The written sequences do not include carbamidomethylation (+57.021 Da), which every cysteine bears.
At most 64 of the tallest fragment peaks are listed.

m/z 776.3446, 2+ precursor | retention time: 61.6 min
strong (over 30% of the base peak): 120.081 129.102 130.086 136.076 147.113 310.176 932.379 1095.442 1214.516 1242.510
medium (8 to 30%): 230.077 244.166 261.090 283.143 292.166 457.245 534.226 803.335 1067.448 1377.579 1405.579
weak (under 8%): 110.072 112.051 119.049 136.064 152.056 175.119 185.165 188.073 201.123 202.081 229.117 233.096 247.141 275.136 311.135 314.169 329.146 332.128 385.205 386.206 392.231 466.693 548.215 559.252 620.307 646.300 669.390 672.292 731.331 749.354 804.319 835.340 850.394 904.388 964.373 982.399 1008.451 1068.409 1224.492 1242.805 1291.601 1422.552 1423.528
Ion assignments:
immonium F	120.081
y1-H2O	129.102
y1-NH3	130.086
immonium Y	136.076
y1	147.113
a2	233.096
b2	261.090
y2-H2O	292.166
y2	310.176
b3	332.128
y3	457.245
b8++	466.693
y4	620.307
y10++	646.300
y5	749.354
b7	803.335
a8	904.388
b8	932.379
a9	1067.448
b9	1095.442
a10	1214.516
b10-H2O	1224.492
b10	1242.510
y10	1291.601
a11	1377.579
b11	1405.579
Candidates:
1. MEAAREDEYFYK: secure, 99%
Monoisotopic mass: 1550.6711 Da
Cleavages seen: 7 of 11
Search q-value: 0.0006
Protein: ATPase inhibitor mai-2, mitochondrial (mai-2, O44441)
Location: 47-58
Neutral mass: 1550.675 Da
Residues whose order the peaks leave open: M1-E2, A4-D7

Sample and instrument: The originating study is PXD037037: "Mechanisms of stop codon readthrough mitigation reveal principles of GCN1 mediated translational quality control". The study covers Caenorhabditis elegans and Homo sapiens. The protease used was trypsin. The spectra come from Q Exactive HF, and fragmentation was by HCD.